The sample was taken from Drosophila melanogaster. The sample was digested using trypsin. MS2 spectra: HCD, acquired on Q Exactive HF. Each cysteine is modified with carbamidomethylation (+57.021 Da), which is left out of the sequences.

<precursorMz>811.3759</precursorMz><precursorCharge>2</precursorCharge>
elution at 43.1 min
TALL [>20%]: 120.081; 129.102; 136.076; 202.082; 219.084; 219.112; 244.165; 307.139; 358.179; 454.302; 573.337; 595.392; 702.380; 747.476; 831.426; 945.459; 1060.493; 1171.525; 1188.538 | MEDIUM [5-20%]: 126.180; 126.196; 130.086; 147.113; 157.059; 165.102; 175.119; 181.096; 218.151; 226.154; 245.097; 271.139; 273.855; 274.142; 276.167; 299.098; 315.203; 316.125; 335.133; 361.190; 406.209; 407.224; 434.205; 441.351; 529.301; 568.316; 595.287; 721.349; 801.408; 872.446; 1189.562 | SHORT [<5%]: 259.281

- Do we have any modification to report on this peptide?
  None.

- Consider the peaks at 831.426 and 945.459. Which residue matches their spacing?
  Observed difference: 114.033. Matching residue: asparagine (N). Residue mass: 114.043.

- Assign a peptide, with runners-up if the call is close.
  VGGGYQDNEEPSLTR, probability 0.99

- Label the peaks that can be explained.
  129.102 a2+
136.076 imm Y
175.119 y1+
271.139 b4+
276.167 y2+
335.133 int. GGGY
406.209 a5+
434.205 b5+
573.337 y5+
702.380 y6+
831.426 y7+
945.459 y8+
1060.493 y9+
1171.525 y10-NH3+

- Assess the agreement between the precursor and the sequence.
  The computed m/z is 811.3763; the error is therefore -0.5 ppm.

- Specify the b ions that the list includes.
  b4 and b5.

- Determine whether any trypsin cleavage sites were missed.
  No missed sites.